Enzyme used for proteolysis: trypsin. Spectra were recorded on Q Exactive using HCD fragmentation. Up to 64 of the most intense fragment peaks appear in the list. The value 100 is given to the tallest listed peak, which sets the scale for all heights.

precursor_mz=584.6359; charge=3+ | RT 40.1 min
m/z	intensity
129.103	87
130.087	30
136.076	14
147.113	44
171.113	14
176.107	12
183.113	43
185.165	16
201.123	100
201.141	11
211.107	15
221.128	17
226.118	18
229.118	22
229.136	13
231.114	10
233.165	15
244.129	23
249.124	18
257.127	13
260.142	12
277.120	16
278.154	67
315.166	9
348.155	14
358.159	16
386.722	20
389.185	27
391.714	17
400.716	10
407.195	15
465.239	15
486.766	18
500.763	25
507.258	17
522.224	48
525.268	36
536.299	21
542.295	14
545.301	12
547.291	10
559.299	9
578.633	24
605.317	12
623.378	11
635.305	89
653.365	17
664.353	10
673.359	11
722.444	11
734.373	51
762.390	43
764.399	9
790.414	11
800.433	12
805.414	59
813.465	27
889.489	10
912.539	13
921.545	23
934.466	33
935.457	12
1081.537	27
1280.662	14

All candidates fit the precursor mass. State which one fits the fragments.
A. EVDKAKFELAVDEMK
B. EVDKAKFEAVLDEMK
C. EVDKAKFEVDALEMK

Result: B, EVDKAKFEAVLDEMK. Per candidate, the matched b and y ions number 12 for A, 15 for B and 11 for C.

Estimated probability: 99%
Annotation: 147.113 (y1 +K); 278.154 (y2 +M); 407.195 (y3 +E); 522.224 (y4 +D); 635.305 (y5 +L); 734.373 (y6 +V); 805.414 (y7 +A); 934.466 (y8 +E); 1081.537 (y9 +F); 605.317 (y10(2+) +K); 1280.662 (y11 +A); 762.390 (y13(2+) +DK); 229.118 (b2 +EV); 559.299 (b10(2+)); 673.359 (b12(2+) +LD); 129.103 (y1-H2O); 130.087 (y1-NH3); 260.142 (y2-H2O); 389.185 (y3-H2O); 211.107 (b2-H2O); 525.268 (b5-H2O); 653.365 (b6-H2O); 800.433 (b7-H2O); 400.716 (b7-H2O(2+)); 465.239 (b8-H2O(2+)); 500.763 (b9-H2O(2+)); 664.353 (b12-H2O(2+)); 201.123 (a2); 578.633 (parent-H2O(3+)); 171.113 (internal AV); 244.129 (internal DK); 277.120 (internal FE); 315.166 (internal DKA); 348.155 (internal FEA); 358.159 (internal LDE)
Apparently also in the isolation window: FTAQVYVLTK (2+), giving 249.124 (b2); 547.291 (b5); 623.378 (y5); 722.444 (y6); 921.545 (y8)